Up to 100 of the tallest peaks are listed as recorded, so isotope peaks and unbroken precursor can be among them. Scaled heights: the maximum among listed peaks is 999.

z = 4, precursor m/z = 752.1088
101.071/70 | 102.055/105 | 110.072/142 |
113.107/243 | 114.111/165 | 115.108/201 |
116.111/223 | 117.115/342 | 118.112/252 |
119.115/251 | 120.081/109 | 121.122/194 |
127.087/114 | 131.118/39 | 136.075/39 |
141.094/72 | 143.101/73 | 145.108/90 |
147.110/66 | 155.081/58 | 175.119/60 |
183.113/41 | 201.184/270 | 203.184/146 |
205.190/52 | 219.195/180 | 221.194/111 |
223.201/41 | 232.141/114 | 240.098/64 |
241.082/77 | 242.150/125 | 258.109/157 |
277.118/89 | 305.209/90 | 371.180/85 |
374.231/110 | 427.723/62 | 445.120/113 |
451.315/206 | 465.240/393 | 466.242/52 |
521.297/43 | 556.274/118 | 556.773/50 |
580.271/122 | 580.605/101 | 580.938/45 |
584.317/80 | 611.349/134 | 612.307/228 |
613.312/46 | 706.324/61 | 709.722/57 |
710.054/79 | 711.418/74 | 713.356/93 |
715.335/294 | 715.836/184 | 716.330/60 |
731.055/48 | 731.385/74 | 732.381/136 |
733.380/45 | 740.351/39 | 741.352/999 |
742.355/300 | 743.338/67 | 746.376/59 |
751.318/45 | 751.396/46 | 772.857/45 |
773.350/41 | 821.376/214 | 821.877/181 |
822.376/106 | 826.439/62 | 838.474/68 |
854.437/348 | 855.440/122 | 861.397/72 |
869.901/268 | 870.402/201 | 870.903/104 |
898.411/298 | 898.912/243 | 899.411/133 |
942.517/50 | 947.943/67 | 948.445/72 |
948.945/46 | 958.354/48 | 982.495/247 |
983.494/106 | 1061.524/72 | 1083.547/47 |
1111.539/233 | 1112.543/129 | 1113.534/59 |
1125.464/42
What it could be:
1. (+304.21)-C(+57.02)FELQEVGPPDC(+57.02)RC(+57.02)DNLC(+57.02)K(+304.21) | high
PTMs: an iTRAQ 8-plex tag on the N-terminus, carbamidomethylation on C1, carbamidomethylation on C12, carbamidomethylation on C14, carbamidomethylation on C18 and an iTRAQ 8-plex tag on K19
Elemental formula: C111[13C]14H201N35[15N]2O40S4
Precursor mass error: -2.1 ppm
Explained intensity: 74%
Protein match: Autotaxin (Enpp2, Q64610)
Position in protein: 62-80
Precursor neutral mass: 3004.406 Da
Fragment matches:
741.35: b3
465.24: b1
854.44: b4
117.12: reporter ion
742.36: b3 M+1
898.41: y12++
715.34: y8++
869.90: y11++
118.11: reporter ion
119.12: reporter ion
982.50: b5
113.11: reporter ion
898.91: y12++ M+1
1111.54: b6
612.31: b2
116.11: reporter ion
821.38: y10++
451.32: y1
870.40: y11++ M+1
115.11: reporter ion
121.12: reporter ion
715.84: y8++ M+1
821.88: y10++ M+1
114.11: reporter ion
258.11: int. QE
611.35: y2
899.41: y12++ M+2
1112.54: b6 M+1
242.15: int. LQ
855.44: b4 M+1
580.27: y11+++
127.09: int. GP-CO
983.49: b5 M+1
822.38: y10++ M+2
102.06: E immonium
870.90: y11++ M+2
580.61: y11+++ M+1
713.36: a3
305.21: intact tag
277.12: int. FE
584.32: a2
948.45: y13++ M+1
101.07: Q immonium
838.47: y4
947.94: y13++
240.10: int. QE-H2O
826.44: a4
706.32: y8-H2O++
716.33: y8++ M+2
1113.53: b6 M+2
155.08: int. GP
466.24: b1 M+1
1083.55: a6
948.95: y13++ M+2
613.31: b2 M+1
580.94: y11+++ M+2
772.86: y9++
773.35: y9++ M+1

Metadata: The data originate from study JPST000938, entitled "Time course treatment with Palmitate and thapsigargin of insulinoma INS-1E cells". In terms of species, the sample is from Rattus rattus. Recorded for this sample: material: INS-1E insulinoma cells; strain: INS-1E. Proteolytic enzyme: trypsin. Instrument: LTQ Orbitrap Velos; fragmentation: HCD.